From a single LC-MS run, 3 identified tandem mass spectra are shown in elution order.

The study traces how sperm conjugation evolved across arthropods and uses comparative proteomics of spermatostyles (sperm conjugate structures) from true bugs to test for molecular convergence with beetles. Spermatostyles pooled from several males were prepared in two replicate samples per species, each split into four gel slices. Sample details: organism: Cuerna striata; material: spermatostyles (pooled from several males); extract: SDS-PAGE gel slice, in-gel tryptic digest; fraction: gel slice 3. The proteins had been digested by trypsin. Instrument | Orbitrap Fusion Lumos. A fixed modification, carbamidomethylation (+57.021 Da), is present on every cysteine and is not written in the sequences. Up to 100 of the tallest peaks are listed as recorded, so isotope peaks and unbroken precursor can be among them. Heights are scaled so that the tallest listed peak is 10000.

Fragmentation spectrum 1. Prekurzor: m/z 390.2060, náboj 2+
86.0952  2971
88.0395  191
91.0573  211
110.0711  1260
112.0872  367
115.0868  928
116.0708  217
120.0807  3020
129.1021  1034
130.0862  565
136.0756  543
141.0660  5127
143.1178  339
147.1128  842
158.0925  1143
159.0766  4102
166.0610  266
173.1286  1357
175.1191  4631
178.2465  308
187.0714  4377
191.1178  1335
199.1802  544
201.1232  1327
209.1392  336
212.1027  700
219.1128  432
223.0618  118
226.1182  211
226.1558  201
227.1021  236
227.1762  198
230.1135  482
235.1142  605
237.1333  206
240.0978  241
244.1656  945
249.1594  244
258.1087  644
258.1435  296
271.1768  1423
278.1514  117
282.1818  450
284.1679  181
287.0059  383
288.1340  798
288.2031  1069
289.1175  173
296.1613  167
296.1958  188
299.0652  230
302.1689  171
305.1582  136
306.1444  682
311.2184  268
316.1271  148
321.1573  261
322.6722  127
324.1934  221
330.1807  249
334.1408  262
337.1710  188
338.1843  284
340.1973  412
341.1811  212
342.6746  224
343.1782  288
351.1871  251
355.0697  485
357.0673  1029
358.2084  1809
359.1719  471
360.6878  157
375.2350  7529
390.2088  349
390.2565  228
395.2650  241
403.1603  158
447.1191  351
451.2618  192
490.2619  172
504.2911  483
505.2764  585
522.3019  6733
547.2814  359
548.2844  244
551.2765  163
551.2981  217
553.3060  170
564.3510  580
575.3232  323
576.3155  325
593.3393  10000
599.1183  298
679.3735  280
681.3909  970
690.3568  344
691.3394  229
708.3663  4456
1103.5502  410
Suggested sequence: ADAFSLR
Assignment confidence: very high
Modifications: none | Calculated monoisotopic mass: 778.3974 Da | Share of listed intensity explained: 68% | Bond coverage: 6 of 6 | Neutral mass: 778.397 Da
Interpreted peaks: 86.0952 (imm L/I) | 88.0395 (imm D) | 112.0872 (imm R-NH3) | 120.0807 (imm F) | 158.0925 (y1-NH3) | 159.0766 (a2) | 173.1286 (internal SL-CO) | 175.1191 (y1) | 187.0714 (b2) | 191.1178 (internal AF-CO) | 201.1232 (internal SL) | 219.1128 (internal AF) | 230.1135 (a3) | 240.0978 (b3-H2O) | 258.1087 (b3) | 271.1768 (y2-NH3) | 288.1340 (internal AFS-H2O) | 288.2031 (y2) | 306.1444 (internal AFS) | 334.1408 (internal DAF) | 358.2084 (y3-NH3) | 375.2350 (y3) | 390.2088 (parent^2+) | 504.2911 (y4-H2O) | 505.2764 (y4-NH3) | 522.3019 (y4) | 576.3155 (y5-NH3) | 593.3393 (y5) | 690.3568 (y6-H2O) | 691.3394 (y6-NH3) | 708.3663 (y6)

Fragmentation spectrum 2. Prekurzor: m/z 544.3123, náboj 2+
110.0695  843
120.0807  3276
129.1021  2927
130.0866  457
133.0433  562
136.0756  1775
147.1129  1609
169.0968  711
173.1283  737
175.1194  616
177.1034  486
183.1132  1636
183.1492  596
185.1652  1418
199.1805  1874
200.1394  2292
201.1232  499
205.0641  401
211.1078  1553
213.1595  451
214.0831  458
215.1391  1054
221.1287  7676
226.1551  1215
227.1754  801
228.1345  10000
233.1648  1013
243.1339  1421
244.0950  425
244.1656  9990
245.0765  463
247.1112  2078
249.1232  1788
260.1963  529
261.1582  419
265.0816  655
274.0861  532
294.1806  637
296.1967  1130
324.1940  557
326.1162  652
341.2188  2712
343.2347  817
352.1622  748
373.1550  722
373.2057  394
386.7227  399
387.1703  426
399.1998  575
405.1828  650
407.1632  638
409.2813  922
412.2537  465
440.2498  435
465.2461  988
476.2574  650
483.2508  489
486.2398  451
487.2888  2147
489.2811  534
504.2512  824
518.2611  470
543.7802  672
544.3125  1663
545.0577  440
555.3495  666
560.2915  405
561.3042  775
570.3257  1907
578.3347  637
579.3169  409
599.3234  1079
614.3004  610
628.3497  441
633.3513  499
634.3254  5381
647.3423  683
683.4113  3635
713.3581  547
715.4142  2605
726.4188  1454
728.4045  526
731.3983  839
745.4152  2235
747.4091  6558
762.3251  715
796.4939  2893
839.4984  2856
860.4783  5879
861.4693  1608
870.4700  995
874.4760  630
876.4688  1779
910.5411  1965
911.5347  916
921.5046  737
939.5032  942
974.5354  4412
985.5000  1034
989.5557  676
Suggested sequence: INLLM(ox)GSVPK
Assignment confidence: very high
Modifications: oxidation on M5 | Calculated monoisotopic mass: 1086.6107 Da | Share of listed intensity explained: 45% | Bond coverage: 8 of 9 | Neutral mass: 1086.610 Da
Interpreted peaks: 129.1021 (y1-H2O) | 130.0866 (y1-NH3) | 147.1129 (y1) | 200.1394 (a2) | 211.1078 (b2-NH3) | 226.1551 (y2-H2O) | 228.1345 (b2) | 244.1656 (y2) | 324.1940 (b3-NH3) | 341.2188 (b3) | 343.2347 (y3) | 405.1828 (internal LM(ox)GS) | 412.2537 (y4-H2O) | 487.2888 (y5) | 544.3125 (parent^2+) | 570.3257 (y6-CH4SO) | 634.3254 (y6) | 683.4113 (y7-CH4SO) | 747.4091 (y7) | 796.4939 (y8-CH4SO) | 910.5411 (y9-CH4SO) | 974.5354 (y9)

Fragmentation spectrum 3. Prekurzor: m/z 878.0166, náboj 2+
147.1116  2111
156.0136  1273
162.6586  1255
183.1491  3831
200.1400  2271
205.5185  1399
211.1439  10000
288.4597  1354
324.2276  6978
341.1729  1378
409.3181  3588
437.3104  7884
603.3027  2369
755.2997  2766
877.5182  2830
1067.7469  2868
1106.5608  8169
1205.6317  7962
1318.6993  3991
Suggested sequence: LPIIIVGDDKGSVSTLK
Assignment confidence: high
Modifications: none | Calculated monoisotopic mass: 1754.0190 Da | Share of listed intensity explained: 73% | Bond coverage: 6 of 16 | Neutral mass: 1754.019 Da
Interpreted peaks: 147.1116 (y1) | 183.1491 (a2) | 211.1439 (b2) | 324.2276 (b3) | 409.3181 (a4) | 437.3104 (b4) | 1106.5608 (y11) | 1205.6317 (y12) | 1318.6993 (y13)